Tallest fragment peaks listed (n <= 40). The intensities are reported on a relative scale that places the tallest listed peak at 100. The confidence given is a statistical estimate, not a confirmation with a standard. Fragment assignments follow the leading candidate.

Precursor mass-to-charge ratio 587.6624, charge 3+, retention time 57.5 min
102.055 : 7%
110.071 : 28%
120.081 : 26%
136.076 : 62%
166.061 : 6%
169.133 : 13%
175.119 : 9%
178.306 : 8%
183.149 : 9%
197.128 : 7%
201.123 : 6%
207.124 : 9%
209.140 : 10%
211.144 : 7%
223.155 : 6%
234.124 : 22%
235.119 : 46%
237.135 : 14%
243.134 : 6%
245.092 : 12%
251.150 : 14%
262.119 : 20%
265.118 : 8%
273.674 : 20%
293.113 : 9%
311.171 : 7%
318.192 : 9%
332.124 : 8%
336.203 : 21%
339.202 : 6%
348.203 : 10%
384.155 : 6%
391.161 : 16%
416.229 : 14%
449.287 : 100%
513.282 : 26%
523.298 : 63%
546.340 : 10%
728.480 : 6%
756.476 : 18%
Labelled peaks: 416.23 y(3), 513.28 y(4), 237.14 b(2), 336.20 b(3), 449.29 b(4), 546.34 b(5), 273.67 b(5) 2+, 756.48 b(7), 318.19 b(3)-H2O, 209.14 a(2), 728.48 a(7), 183.15 LP-CO internal, 201.12 VT internal, 207.12 PH-CO internal, 211.14 LP internal, 223.16 HL-CO internal, 235.12 PH internal, 251.15 HL internal, 265.12 YE-CO internal, 293.11 YE internal, 348.20 PHL internal, 102.06 Imm-E, 110.07 Imm-H, 120.08 Imm-F, 136.08 Imm-Y
Best hit: HVVLPPLYEVTPHLF (prob. 0.99)
Mods: none; Calculated monoisotopic mass: 1759.9661 Da; Precursor mass error: -0.4 ppm; Explained intensity: 70%; Neutral mass: 1759.965 Da; Cleavage: one end was not made by the enzyme

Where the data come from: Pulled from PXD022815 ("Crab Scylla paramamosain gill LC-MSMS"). Derived from Scylla paramamosain. Digestion: trypsin. MS/MS on Orbitrap Fusion Lumos, fragmentation by HCD.